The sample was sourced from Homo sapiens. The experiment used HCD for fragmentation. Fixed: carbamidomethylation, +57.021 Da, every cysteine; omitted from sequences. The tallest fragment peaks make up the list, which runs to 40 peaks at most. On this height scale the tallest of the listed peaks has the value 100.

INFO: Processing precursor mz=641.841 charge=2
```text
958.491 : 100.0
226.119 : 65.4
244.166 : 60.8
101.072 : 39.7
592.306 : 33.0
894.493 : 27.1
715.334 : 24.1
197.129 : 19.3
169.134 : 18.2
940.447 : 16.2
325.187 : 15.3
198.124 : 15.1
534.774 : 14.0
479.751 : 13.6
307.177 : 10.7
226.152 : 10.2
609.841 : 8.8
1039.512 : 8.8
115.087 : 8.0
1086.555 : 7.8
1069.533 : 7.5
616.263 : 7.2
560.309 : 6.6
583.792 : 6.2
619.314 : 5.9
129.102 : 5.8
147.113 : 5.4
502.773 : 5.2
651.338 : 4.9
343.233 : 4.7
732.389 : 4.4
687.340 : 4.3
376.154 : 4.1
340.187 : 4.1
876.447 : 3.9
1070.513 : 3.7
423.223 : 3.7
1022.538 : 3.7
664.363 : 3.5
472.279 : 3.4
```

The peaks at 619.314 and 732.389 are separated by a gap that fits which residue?
Here the gap is 113.075, a match for leucine or isoleucine (L/I) with its residue mass of 113.084.

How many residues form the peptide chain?
Number of residues: 11.

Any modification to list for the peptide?
Yes. Present: oxidation on M7.

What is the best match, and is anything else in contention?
{"VPQPEIM[Oxidation]EVPK": 0.99}

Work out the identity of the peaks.
101.072 is immonium Q, 129.102 is y1-H2O, 147.113 is y1, 169.134 is a2, 197.129 is b2, 198.124 is internal PQ-CO, 226.119 is internal PQ, 244.166 is y2, 307.177 is b3-H2O, 325.187 is b3, 340.187 is internal PEI, 343.233 is y3, 376.154 is internal M[Oxidation]EV, 472.279 is y4, 479.751 is y8²⁺, 534.774 is y9-H2O²⁺, 560.309 is y10-CH4SO²⁺, 583.792 is y10-NH3²⁺, 592.306 is y10²⁺, 609.841 is parent-CH4SO²⁺, 616.263 is internal PEIM[Oxidation]E, 619.314 is y5, 664.363 is b6, 715.334 is internal PEIM[Oxidation]EV, 732.389 is y6, 876.447 is b8-CH4SO, 894.493 is y8-CH4SO, 940.447 is b8, 958.491 is y8, 1039.512 is b9, 1069.533 is y9-NH3, 1086.555 is y9

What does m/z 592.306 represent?
m/z 592.306 is due to y10²⁺, that is, the last 10 residues (PQPEIMEVPK), charge 2+.